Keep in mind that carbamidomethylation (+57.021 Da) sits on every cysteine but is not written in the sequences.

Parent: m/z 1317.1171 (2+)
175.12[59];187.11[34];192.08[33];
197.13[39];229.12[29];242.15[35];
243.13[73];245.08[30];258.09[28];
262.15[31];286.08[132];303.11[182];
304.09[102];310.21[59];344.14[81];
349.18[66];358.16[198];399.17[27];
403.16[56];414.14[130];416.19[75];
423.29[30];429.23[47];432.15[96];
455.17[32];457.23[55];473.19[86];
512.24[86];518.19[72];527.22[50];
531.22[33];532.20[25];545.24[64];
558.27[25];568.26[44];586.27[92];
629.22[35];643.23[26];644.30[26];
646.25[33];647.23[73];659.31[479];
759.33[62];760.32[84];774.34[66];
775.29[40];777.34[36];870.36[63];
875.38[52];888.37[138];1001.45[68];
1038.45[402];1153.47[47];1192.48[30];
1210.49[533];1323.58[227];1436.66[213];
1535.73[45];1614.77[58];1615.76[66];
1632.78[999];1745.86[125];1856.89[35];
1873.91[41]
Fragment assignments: nothing assigned
Peptide call: not identified
Neutral mass: 2632.220 Da

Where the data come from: The sample originates from Flavobacterium johnsoniae UW101. Experimental condition: strain: UW101; material: soluble fraction; extract: SDS-PAGE gel bands, trypsin digest. The sample was digested using trypsin. Acquired on Orbitrap Fusion Lumos.